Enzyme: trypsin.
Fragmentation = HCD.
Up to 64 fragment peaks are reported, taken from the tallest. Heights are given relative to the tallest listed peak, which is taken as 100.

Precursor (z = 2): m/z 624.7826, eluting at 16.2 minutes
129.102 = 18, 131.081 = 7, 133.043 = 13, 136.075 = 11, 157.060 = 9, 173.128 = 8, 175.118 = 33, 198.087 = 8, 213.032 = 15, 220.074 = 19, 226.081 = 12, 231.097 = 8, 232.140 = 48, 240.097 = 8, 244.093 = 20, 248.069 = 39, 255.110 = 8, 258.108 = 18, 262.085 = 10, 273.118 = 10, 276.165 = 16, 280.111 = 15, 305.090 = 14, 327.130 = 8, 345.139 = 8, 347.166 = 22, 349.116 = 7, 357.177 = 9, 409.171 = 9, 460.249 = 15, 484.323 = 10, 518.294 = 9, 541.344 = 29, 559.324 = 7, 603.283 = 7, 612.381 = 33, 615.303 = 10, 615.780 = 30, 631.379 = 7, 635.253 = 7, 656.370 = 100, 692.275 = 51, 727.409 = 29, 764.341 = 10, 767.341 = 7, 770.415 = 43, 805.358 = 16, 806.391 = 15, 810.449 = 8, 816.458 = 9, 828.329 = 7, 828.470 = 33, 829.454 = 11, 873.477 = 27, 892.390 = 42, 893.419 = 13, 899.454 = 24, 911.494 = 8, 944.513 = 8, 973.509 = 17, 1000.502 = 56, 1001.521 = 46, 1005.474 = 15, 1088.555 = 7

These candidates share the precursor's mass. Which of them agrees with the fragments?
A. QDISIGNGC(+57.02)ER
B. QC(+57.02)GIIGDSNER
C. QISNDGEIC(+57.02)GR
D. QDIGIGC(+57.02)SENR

Answer: A
b and y ion matches: 8 for A, 1 for B, 2 for C and 5 for D.

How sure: probable, 90%
Fragment ions:
  133.04 C(cam) immonium
  175.12 y1+
  226.08 b2-H2O+
  244.09 b2+
  357.18 b3+
  615.78 precursor-H2O++
  635.25 y5+
  692.28 y6+
  805.36 y7+
  892.39 y8+
  1005.47 y9+